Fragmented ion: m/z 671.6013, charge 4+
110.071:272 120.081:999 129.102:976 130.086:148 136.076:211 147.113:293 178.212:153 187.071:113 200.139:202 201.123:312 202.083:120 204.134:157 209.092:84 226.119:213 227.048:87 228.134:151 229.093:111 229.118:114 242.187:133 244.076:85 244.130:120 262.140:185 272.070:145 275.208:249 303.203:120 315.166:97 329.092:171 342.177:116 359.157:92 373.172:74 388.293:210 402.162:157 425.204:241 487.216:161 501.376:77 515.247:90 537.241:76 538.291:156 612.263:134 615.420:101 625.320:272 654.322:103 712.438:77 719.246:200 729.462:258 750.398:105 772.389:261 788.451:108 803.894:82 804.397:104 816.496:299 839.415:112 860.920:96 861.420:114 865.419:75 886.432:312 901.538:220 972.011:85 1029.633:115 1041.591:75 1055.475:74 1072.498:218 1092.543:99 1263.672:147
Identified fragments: 120.081 F immonium, 129.102 y1-H2O+, 816.496 y7+, 147.113 y1+, 110.071 H immonium, 729.462 y6+, 275.208 y2+, 388.293 y3+, 130.086 y1-NH3+, 1263.672 y11+, 342.177 NNI internal, 861.420 b15++ M+1, 750.398 y13++, 804.397 b14++ M+1, 615.420 y5+, 860.920 b15++, 972.011 y17++, 803.894 b14++, 501.376 y4+, 712.438 y6-NH3+, 373.172 a3+
Sequence: (ac)-DKDLNLTN(deam)NLHVADNFSNNILKK
Probability: 0.40
Runners-up: (ac)-DKDLNLTNN(deam)LHVADNFSNNILKK (0.30); (ac)-DKDLN(deam)LTNNLHVADNFSNNILKK (0.15); (ac)-DKDLNLTNNLHVADNFSNNILKK isolated at M+1 (0.15)
Neutral mass: 2682.376 Da

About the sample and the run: Sample organism: Borreliella burgdorferi. Recorded for this sample: run type: fraction series; strain: B31-5A4; extract: total proteome, high pH reversed-phase fractionation; fraction: fraction 8.